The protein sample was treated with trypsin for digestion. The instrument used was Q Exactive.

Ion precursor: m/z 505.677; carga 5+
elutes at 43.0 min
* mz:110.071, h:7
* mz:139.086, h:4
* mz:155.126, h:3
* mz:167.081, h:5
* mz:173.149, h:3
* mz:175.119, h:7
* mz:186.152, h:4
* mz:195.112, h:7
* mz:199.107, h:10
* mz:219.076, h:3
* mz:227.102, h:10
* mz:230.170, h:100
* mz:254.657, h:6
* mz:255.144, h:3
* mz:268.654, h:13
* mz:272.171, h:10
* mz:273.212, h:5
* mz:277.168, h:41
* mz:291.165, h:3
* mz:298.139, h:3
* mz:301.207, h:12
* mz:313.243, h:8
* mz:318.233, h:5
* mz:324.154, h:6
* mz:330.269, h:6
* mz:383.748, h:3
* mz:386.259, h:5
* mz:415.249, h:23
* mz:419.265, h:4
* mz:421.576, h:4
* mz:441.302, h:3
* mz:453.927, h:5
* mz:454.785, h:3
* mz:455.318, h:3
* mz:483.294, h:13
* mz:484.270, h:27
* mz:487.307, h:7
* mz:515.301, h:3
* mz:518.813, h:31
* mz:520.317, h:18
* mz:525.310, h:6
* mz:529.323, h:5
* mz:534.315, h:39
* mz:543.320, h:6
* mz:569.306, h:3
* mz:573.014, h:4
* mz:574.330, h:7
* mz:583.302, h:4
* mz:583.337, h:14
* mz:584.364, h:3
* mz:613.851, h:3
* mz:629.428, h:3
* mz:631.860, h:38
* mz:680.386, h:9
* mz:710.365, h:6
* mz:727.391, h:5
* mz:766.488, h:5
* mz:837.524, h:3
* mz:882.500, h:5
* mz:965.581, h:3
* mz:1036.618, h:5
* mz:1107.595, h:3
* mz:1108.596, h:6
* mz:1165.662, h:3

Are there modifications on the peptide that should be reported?
Yes, report a TMT 6/10/11-plex tag on the N-terminus, phosphorylation on S3, a TMT 6/10/11-plex tag on K6 and a TMT 6/10/11-plex tag on K15.

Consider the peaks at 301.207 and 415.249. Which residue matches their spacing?
A difference of 114.042 is observed; it matches asparagine (N), residue mass 114.043.

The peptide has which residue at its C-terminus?
Arginine (R)

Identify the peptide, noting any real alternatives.
(+229.16)-ANS(+79.97)PEK(+229.16)PPEAGAAHK(+229.16)PR
Conf.: 0.99
Not ruled out: n/a

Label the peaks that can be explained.
m/z 230.17: tag ion
m/z 534.32: b6-H3PO4(2+)
m/z 631.86: y10(2+)
m/z 518.81: y8(2+)
m/z 484.27: b3-H3PO4
m/z 415.25: b2
m/z 583.34: y9(2+)
m/z 483.29: y7(2+)
m/z 301.21: b1
m/z 227.10: int(PE)
m/z 272.17: y2
m/z 199.11: int(PE-CO)
m/z 680.39: y11(2+)
m/z 487.31: int(EK(+229.16))
m/z 110.07: Imm-H
m/z 175.12: y1
m/z 195.11: int(PP)
m/z 574.33: y9-H2O(2+)
m/z 710.37: b5-H3PO4
m/z 324.15: int(PPE)
m/z 1036.62: y8
m/z 273.21: a1
m/z 766.49: y4
m/z 453.93: y11(3+)
m/z 573.01: y12(3+)
m/z 419.27: y5(2+)
m/z 583.30: b6(2+)
m/z 421.58: y10(3+)
m/z 965.58: y7
m/z 255.14: y2-NH3
m/z 383.75: y4(2+)
m/z 298.14: int(PEA)
m/z 629.43: y3
m/z 1165.66: y9
m/z 455.32: int(K(+229.16)P)
m/z 837.52: y5
m/z 454.79: y6(2+)